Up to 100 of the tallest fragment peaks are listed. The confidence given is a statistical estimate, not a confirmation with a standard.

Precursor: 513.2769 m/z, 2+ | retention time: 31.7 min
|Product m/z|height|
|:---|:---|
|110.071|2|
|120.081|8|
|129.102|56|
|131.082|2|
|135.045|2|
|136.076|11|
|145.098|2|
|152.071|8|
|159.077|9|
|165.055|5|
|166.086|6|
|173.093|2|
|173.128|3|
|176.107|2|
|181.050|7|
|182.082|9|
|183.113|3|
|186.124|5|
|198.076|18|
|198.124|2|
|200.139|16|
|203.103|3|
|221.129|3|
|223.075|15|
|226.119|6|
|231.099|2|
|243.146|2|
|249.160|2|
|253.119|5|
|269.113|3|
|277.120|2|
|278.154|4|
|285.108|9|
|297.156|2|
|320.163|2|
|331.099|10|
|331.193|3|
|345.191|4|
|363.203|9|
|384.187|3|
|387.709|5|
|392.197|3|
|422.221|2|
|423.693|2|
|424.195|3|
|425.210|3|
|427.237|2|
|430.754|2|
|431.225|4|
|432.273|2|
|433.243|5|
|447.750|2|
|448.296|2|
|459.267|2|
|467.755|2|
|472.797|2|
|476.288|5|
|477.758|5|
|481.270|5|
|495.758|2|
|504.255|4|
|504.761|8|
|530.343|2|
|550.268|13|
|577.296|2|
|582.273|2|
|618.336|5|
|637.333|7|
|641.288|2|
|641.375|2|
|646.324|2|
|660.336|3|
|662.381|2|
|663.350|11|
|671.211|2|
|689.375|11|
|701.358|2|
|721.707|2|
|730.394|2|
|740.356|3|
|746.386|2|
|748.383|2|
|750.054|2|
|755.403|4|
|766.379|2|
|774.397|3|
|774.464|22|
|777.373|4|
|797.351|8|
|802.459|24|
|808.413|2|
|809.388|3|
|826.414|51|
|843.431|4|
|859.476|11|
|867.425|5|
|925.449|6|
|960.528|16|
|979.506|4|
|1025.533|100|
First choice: AKYLSANKM - 99%
Backbone bonds with an ion: 6 of 8
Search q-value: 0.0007
From protein: TPR and ankyrin repeat-containing protein 1 (TRANK1, O15050)
Residues the ladder does not order: S5-A6, K8-M9
Annotated peaks: 826.414 y7, 200.139 b2, 550.268 y5, 663.350 y6, 859.476 b8-17, 136.076 imm(Y), 363.203 b3, 504.761 precursor-17^2, 476.288 b4, 477.758 y8^2, 345.191 b3-18, 278.154 y2, 809.388 y7-17, 183.113 b2-17, 392.197 y3, 730.394 b7-18, 646.324 y6-17

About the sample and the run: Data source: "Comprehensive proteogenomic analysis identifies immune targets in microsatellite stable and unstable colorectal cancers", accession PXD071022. Biological source: Homo sapiens. The sample: material: primary tumor tissue (colon); clinical group: colorectal adenocarcinoma; extract: HLA class I peptides (W6/32 immunoprecipitation). A protease was not used on the sample before the peptides were measured. Note that the instrument was Orbitrap Ascend.